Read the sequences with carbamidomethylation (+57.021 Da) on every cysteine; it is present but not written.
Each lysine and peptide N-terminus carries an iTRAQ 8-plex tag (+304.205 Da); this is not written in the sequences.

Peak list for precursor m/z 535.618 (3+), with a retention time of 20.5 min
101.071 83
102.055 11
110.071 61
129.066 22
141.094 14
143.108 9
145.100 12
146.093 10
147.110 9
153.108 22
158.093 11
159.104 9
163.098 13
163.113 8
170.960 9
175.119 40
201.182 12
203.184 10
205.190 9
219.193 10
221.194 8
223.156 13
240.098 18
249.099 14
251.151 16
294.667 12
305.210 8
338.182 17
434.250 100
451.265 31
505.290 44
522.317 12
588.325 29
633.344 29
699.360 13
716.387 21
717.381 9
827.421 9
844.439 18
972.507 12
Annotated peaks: y1+ (175.119); y2+ (338.182); y3+ (451.265); y4+ (588.325); y4++ (294.667); y5+ (716.387); y6+ (844.439); y7+ (972.507); b1+ (434.250); b2+ (505.290); b3+ (633.344); y1-NH3+ (158.093); y5-NH3+ (699.360); y6-NH3+ (827.421); int HL-CO (223.156); int HL (251.151); imm(Q) (101.071); imm(E) (102.055); imm(H) (110.071); tag ion (305.210)
Candidate peptides:
1. EAQQQQHLYR | confident
Modified residues: only the fixed ones | Backbone bonds with an ion: 9 of 9 | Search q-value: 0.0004 | Stretches of unproven order: none

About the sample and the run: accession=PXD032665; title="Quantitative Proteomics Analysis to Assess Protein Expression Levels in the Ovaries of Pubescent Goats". The sample was prepared from Capra hircus. Sample details: strain: Anhui white goat; material: ovary; itraq mix: prepubertal and pubertal ovaries. The peptides result from digestion with trypsin. Instrument of acquisition: Q Exactive HF.